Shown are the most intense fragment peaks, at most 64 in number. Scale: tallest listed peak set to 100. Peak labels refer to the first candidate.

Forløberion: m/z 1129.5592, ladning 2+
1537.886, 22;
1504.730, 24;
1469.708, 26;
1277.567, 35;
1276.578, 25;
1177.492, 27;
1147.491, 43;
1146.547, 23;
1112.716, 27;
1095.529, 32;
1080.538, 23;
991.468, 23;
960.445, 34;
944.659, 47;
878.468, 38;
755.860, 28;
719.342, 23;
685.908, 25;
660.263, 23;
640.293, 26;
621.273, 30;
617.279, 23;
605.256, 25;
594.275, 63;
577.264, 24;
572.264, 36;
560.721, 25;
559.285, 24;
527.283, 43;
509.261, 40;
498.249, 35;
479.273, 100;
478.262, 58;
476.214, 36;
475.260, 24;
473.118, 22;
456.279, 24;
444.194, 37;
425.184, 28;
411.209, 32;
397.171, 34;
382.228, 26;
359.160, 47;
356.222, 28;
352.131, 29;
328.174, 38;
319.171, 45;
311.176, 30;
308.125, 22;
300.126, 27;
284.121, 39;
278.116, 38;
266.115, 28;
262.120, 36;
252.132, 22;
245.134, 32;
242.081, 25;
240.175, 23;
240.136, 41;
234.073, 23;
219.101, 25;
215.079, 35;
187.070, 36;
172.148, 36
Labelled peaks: {"y3 +GSR": 319.171, "y9": 960.445, "y15": 1469.708, "b6-H2O": 527.283}
Suggested sequence: LSSISGIMGPGLNAIMGPQDGSR
Match probability: 0.60

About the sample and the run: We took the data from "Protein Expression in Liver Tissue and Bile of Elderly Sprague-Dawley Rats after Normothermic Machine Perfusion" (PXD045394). Derived from Rattus norvegicus. Sample details: strain: Sprague-Dawley; material: liver tissue. Protease used: trypsin. Data were collected on impact II.